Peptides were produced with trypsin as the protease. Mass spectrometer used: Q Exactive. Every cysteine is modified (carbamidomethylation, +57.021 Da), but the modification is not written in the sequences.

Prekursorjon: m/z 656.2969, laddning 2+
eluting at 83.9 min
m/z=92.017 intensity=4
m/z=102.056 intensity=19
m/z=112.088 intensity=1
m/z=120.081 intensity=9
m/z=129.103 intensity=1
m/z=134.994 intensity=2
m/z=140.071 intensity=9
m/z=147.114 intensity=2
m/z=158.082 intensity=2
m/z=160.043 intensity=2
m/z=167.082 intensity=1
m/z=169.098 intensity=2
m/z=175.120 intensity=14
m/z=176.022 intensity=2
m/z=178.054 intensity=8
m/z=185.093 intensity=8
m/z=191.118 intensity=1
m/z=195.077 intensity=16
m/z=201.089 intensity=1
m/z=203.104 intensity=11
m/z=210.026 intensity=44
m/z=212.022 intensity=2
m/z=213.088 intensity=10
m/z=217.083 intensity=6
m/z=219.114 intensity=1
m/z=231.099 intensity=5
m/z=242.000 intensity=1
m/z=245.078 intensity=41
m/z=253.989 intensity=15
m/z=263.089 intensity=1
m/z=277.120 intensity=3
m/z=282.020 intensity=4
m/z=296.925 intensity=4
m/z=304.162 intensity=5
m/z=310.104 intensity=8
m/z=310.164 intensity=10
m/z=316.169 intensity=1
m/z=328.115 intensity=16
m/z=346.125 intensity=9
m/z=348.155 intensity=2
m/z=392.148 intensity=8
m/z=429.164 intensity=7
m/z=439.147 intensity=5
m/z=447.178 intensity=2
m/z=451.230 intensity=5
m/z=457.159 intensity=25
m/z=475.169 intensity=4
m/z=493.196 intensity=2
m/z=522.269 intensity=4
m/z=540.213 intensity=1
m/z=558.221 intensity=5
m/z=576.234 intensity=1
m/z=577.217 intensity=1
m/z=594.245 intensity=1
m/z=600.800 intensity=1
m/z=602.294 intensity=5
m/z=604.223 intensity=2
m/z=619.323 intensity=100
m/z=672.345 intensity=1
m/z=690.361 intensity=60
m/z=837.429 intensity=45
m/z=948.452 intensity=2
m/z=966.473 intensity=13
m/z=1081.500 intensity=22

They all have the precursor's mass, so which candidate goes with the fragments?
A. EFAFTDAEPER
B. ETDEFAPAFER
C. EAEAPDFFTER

ETDEFAPAFER, labeled B.

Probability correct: 99%
Assignments: 102.056 -> a1 | 112.088 -> imm. R-NH3 | 120.081 -> imm. F | 169.098 -> int(AP) | 175.120 -> y1 | 191.118 -> int(FA-CO) | 203.104 -> a2 | 213.088 -> b2-H2O | 217.083 -> int(TD) | 219.114 -> int(FA) | 231.099 -> b2 | 245.078 -> int(DE) | 277.120 -> int(EF) | 304.162 -> y2 | 310.164 -> y5++ | 316.169 -> int(FAP) | 328.115 -> b3-H2O | 346.125 -> b3 | 348.155 -> int(EFA) | 392.148 -> int(DEF) | 451.230 -> y3 | 457.159 -> b4-H2O | 475.169 -> b4 | 493.196 -> int(TDEF) | 522.269 -> y4 | 602.294 -> y5-NH3 | 604.223 -> b5-H2O | 619.323 -> y5 | 672.345 -> y6-H2O | 690.361 -> y6 | 837.429 -> y7 | 948.452 -> y8-H2O | 966.473 -> y8 | 1081.500 -> y9